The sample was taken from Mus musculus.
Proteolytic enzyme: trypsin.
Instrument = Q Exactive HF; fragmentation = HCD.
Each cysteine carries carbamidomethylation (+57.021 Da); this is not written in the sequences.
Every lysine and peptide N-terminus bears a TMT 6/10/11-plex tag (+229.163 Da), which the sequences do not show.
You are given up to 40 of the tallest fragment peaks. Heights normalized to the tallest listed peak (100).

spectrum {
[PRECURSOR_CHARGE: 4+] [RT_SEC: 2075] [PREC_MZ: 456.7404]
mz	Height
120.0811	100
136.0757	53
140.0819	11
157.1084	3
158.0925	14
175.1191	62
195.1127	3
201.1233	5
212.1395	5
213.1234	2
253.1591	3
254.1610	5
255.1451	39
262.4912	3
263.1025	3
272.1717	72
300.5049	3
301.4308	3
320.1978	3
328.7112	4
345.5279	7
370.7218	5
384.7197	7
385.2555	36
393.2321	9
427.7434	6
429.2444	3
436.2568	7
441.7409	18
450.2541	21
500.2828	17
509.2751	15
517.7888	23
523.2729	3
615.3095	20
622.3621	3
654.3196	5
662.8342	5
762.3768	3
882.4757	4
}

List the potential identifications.
1. RRNENYFDDIPR (0.99)

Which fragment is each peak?
120.0811: imm(F)
136.0757: imm(Y)
157.1084: y1-H2O
158.0925: y1-NH3
175.1191: y1
254.1610: y2-H2O
255.1451: y2-NH3
262.4912: b4³⁺
263.1025: int. FD
272.1717: y2
300.5049: b5³⁺
320.1978: b3-NH3²⁺
328.7112: b3²⁺
384.7197: b4-NH3²⁺
385.2555: y3
393.2321: b4²⁺
441.7409: b5-NH3²⁺
450.2541: b5²⁺
500.2828: y4
523.2729: b6-NH3²⁺
615.3095: y5
654.3196: b8-NH3²⁺
662.8342: b8²⁺
762.3768: y6
882.4757: b5-NH3

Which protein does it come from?
Ankyrin repeat and sterile alpha motif domain-containing protein 1B (Anks1b, Q8BIZ1), residues 1001 to 1012.